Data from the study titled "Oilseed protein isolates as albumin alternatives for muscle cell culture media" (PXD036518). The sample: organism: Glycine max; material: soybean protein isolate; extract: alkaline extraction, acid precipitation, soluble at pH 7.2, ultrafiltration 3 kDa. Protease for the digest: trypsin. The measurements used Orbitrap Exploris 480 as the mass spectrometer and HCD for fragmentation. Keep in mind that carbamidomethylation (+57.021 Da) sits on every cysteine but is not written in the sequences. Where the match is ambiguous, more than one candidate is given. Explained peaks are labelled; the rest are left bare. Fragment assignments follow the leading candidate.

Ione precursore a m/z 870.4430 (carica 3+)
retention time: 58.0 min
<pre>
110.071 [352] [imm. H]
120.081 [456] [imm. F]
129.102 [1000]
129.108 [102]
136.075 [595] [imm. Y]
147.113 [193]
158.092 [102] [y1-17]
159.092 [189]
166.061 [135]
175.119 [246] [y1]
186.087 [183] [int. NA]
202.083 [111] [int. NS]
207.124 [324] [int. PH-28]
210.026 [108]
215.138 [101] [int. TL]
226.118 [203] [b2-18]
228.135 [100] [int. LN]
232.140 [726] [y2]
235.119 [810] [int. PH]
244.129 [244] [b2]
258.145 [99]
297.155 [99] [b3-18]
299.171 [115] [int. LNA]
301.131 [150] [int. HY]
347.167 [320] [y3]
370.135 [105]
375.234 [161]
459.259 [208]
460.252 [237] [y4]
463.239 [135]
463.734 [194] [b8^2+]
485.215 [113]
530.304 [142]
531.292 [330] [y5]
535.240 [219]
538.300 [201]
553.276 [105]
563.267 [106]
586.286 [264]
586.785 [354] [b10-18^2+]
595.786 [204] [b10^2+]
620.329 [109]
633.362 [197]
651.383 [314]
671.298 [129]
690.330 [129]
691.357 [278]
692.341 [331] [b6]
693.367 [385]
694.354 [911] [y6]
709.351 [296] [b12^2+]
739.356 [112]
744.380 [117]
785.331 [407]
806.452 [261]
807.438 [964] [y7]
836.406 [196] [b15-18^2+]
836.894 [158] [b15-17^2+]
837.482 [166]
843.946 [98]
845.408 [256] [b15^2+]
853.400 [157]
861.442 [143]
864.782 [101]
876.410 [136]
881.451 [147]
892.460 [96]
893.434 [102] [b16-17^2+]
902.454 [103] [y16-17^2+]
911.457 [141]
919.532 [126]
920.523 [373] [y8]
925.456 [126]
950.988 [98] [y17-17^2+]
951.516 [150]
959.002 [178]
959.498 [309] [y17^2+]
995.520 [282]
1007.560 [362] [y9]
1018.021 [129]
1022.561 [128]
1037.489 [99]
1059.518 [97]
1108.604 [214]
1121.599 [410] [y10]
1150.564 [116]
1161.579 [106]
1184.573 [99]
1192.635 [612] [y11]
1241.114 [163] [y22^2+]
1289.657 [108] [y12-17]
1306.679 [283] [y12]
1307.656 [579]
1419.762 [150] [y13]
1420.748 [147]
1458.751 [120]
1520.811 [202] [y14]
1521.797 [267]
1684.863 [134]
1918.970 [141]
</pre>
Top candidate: KN(deam)AMFVPHYTLNANSIIYALN(deam)GR [55%]; alternatively KNAMFVPHYTLN(deam)ANSIIYALN(deam)GR [25%]
Protein: Glycinin G2 (GY2, P04405); Residues: 356-378; Taxon: Glycine max